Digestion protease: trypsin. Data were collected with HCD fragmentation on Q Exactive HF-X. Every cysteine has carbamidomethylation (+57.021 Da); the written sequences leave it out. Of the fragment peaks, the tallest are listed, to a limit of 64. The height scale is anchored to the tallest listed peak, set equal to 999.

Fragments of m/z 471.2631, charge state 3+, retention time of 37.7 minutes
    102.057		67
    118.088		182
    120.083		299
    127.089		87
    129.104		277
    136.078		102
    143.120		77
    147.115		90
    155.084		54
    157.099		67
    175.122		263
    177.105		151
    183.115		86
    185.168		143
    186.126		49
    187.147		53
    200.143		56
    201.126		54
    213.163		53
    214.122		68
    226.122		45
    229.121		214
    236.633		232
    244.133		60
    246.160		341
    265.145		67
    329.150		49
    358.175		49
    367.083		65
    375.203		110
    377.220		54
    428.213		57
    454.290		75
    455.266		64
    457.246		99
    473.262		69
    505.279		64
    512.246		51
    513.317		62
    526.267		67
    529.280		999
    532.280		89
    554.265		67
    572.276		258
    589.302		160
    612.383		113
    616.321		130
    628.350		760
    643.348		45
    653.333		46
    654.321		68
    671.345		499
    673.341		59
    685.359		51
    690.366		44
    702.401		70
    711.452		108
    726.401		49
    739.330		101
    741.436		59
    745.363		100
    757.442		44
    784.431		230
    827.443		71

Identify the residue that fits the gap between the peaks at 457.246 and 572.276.
The step is 115.030; aspartate (D) has residue mass 115.027 and matches it.

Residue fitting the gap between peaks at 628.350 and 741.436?
A difference of 113.086 is observed; it matches leucine or isoleucine (L/I), residue mass 113.084.

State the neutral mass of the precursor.
Using (m/z − 1.00728) × 3, the mass is 1410.767 Da.

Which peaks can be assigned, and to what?
175.12 (y1+), 246.16 (y2+), 375.20 (y3+), 236.63 (y4++), 529.28 (y5+), 265.15 (y5++), 628.35 (y6+), 741.44 (y7+), 244.13 (b2+), 358.18 (b3+), 457.25 (b4+), 572.28 (b5+), 671.35 (b6+), 784.43 (b7+), 226.12 (b2-H2O+), 554.27 (b5-H2O+), 653.33 (b6-H2O+), 654.32 (b6-NH3+), 643.35 (a6+), 127.09 (internal GP-CO), 129.10 (internal VG-CO), 155.08 (internal GP), 157.10 (internal VG), 185.17 (internal VI-CO), 186.13 (internal NV-CO), 213.16 (internal VI), 214.12 (internal NV), 329.15 (internal NVD), 102.06 (imm E)

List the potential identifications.
DKNVDVIVGPEAR
Probability correct: 99%
Runners-up: none in contention

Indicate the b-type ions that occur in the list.
b2, b3, b4, b5, b6 and b7.

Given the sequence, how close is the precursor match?
m/z (calc) = 471.2562; error = +14.7 ppm.

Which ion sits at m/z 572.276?
What appears at m/z 572.276 is b5+, namely the first 5 residues (DKNVD), charge 1+.